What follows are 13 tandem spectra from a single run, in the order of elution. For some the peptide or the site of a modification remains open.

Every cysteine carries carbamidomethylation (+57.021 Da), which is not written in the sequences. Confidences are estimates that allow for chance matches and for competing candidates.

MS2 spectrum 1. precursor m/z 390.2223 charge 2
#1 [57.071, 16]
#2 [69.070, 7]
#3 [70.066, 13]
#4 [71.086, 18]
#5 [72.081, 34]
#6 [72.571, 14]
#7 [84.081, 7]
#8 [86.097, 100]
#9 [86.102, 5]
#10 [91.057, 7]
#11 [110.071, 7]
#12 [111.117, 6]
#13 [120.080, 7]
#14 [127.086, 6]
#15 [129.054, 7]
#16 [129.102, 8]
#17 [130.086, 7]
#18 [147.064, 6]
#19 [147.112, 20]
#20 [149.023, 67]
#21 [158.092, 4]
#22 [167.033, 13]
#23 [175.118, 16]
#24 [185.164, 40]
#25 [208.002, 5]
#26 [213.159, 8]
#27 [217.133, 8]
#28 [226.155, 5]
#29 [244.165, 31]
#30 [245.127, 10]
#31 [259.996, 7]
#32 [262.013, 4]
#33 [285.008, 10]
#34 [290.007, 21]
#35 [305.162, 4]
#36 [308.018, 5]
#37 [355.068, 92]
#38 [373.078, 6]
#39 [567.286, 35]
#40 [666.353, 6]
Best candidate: IVGSTFR
Posterior probability: 35%
Other contenders: other (65%)
Precursor neutral mass: 778.430 Da
Annotated peaks:
72.081  imm. V
86.097  imm. L/I
120.080  imm. F
158.092  y1-17
175.118  y1
185.164  a2
213.159  b2
305.162  y2-17
567.286  y5
666.353  y6

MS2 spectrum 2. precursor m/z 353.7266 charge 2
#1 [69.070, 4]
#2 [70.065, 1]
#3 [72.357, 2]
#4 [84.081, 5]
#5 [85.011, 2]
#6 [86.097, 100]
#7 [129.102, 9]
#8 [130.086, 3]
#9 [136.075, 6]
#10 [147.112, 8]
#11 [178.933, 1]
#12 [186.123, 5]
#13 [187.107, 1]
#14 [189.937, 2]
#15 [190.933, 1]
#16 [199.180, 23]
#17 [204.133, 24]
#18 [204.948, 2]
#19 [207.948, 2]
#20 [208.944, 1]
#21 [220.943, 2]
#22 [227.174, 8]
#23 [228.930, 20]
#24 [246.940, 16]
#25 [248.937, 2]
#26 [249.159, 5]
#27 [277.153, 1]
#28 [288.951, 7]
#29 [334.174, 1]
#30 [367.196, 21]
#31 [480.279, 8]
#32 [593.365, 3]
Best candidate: no reliable match
Precursor neutral mass: 705.439 Da

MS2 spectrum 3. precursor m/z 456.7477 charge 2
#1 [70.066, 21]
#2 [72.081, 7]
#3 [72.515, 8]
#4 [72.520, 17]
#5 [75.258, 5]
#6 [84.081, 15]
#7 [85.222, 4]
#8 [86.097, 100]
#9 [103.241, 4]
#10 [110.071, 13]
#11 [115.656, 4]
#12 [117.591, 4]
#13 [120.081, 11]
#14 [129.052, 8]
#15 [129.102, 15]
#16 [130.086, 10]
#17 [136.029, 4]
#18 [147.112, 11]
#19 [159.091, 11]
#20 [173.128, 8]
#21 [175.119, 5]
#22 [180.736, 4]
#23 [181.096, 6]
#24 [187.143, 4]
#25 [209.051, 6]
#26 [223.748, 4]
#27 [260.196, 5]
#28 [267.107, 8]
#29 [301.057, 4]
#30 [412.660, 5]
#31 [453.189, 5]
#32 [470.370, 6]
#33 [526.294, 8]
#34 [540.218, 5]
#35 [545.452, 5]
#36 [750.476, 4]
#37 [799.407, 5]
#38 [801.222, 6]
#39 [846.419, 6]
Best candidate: LSWHEIK
Posterior probability: 75%
Other contenders: other (25%)
Precursor neutral mass: 911.481 Da
Annotated peaks:
84.081  imm. K-17
86.097  imm. L/I
110.071  imm. H
129.102  y1-18
130.086  y1-17
147.112  y1
159.091  imm. W
173.128  a2
260.196  y2
267.107  internal HE
453.189  internal WHE
526.294  y4
540.218  internal SWHE
799.407  y6

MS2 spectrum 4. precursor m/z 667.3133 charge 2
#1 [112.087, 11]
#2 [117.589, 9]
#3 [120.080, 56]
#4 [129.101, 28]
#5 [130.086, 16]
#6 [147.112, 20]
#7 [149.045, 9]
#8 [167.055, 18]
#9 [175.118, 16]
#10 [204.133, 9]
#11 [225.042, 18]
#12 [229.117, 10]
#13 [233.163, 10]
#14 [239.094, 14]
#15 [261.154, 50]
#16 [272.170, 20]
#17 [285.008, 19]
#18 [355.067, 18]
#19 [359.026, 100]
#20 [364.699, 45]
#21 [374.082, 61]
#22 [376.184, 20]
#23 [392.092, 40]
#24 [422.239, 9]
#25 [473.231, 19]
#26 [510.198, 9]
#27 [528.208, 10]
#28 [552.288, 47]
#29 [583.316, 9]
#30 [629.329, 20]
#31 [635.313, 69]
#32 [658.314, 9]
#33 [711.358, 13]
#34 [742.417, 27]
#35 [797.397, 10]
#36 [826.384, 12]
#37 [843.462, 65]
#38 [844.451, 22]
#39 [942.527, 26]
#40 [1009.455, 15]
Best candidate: not identified
Precursor neutral mass: 1332.612 Da

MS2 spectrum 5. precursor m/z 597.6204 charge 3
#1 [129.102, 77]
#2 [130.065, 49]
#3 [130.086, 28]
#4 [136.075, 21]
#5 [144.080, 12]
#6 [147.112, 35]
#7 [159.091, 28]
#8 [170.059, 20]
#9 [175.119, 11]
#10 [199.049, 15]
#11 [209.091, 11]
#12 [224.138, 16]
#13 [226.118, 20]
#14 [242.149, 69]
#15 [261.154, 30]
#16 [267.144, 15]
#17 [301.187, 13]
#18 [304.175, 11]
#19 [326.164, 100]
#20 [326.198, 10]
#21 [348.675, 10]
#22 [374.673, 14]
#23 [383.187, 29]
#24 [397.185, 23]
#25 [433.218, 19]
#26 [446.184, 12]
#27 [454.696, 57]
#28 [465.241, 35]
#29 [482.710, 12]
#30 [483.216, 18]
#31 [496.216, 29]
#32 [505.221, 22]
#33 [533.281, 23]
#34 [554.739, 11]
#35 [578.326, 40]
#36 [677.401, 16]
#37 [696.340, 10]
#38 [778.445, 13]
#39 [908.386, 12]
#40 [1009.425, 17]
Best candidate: none found
Precursor neutral mass: 1789.839 Da

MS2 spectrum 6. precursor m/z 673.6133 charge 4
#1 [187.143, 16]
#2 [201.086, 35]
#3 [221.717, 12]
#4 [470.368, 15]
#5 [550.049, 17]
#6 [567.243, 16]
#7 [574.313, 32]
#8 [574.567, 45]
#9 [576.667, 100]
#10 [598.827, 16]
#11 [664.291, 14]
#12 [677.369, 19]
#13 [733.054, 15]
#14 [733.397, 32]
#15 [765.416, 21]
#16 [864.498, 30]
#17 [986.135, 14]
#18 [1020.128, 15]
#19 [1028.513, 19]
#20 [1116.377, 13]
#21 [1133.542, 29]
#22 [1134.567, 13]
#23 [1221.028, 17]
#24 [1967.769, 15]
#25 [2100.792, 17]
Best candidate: no peptide assigned
Precursor neutral mass: 2690.424 Da

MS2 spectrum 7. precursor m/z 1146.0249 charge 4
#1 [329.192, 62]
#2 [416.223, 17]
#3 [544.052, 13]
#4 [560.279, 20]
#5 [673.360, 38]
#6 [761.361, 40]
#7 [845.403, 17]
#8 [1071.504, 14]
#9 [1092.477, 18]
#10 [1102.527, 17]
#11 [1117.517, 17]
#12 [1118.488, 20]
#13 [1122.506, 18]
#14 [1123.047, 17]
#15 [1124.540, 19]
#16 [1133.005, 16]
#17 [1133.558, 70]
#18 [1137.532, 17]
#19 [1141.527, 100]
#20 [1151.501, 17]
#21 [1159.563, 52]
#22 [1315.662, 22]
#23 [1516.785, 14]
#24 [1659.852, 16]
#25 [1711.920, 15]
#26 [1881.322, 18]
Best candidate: unassigned
Precursor neutral mass: 4580.070 Da

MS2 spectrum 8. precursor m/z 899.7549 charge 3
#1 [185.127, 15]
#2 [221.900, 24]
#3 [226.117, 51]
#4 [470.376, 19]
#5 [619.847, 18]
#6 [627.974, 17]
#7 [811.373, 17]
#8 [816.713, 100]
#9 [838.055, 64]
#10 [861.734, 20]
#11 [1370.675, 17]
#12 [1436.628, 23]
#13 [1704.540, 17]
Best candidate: not identified
Precursor neutral mass: 2696.243 Da

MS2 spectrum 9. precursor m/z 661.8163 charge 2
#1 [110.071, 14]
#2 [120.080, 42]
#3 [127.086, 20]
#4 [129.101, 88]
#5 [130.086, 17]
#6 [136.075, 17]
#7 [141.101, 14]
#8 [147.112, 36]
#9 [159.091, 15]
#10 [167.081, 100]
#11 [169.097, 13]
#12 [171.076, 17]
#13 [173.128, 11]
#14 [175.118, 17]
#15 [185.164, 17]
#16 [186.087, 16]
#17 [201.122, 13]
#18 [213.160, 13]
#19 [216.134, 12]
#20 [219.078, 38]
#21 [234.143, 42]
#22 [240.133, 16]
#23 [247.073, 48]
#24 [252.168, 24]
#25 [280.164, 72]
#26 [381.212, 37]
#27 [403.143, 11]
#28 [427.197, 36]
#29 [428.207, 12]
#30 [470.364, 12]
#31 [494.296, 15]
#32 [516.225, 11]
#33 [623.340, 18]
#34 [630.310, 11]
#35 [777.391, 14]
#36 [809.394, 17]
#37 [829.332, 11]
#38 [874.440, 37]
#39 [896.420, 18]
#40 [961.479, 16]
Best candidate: not identified
Precursor neutral mass: 1321.618 Da

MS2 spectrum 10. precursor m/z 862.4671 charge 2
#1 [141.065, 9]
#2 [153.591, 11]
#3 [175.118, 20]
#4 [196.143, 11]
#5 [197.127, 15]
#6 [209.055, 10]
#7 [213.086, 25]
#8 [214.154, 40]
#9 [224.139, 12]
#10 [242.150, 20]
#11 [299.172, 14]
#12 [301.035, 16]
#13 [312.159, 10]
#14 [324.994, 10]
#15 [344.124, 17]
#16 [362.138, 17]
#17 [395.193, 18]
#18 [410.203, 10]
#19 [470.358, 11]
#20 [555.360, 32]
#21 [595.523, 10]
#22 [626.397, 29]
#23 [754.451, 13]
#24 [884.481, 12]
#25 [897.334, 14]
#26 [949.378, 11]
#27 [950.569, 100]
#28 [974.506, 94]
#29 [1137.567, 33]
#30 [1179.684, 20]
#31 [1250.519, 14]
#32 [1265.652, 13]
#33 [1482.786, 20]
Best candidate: none found
Precursor neutral mass: 1722.920 Da

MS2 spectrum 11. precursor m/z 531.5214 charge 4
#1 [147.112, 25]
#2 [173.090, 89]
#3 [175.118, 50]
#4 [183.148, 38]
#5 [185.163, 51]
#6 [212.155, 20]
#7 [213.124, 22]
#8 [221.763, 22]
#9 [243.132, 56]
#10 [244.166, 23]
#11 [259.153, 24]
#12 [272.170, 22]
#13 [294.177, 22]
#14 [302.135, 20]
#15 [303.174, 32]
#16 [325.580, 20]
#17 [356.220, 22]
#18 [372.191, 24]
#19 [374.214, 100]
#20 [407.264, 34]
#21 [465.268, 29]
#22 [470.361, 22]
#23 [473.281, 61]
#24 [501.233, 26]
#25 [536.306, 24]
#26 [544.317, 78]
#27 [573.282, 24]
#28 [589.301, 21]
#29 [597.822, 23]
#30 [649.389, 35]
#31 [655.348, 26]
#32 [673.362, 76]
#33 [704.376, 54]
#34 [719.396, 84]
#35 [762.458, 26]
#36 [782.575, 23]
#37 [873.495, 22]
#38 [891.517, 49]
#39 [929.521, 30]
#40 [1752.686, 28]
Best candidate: unknown
Precursor neutral mass: 2122.056 Da
Several fragments fit a peptide of similar m/z: TAEIIELFK [z=2] - y1 147.112, b2 173.090, b3 302.135, y3 407.264, y4 536.306, y5 649.389, y7 891.517

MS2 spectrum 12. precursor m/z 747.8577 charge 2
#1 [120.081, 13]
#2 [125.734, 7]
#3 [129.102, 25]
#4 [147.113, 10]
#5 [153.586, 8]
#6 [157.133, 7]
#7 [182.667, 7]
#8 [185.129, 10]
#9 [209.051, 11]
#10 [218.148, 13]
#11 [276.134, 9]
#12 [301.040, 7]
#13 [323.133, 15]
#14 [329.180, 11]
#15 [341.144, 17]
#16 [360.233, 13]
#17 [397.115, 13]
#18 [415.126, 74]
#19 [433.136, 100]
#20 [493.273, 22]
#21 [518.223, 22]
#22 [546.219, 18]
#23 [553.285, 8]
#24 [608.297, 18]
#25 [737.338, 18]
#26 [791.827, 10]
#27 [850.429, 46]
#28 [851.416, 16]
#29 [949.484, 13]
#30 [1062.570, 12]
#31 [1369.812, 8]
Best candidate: no peptide assigned
Precursor neutral mass: 1493.701 Da

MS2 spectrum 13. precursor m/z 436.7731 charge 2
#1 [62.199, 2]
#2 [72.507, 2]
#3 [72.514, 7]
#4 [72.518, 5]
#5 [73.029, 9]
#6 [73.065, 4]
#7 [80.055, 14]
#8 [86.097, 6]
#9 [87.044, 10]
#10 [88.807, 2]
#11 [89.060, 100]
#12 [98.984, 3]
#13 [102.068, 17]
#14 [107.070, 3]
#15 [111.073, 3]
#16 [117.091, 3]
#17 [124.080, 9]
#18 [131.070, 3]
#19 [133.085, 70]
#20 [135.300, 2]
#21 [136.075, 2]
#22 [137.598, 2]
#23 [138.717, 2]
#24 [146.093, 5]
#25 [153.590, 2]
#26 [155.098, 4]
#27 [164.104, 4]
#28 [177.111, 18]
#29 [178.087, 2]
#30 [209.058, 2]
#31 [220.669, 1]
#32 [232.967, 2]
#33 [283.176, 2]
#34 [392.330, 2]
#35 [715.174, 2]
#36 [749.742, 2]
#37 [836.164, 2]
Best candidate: not identified
Precursor neutral mass: 871.532 Da

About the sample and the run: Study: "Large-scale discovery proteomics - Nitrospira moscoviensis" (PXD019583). Sample species: Nitrospira moscoviensis. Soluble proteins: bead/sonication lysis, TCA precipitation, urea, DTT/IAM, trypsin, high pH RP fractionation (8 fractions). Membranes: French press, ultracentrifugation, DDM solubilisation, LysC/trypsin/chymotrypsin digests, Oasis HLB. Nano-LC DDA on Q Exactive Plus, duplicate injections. Recorded for this sample: run type: fraction series; strain: M-1; genome: NZ_CP011801.1; material: cells; medium: NOB mineral salts medium with nitrite; setting: membrane bioreactor, steady state; extract: soluble protein fraction, high pH reversed-phase fractionated; fraction: high pH fraction 5. The proteins underwent trypsin digestion.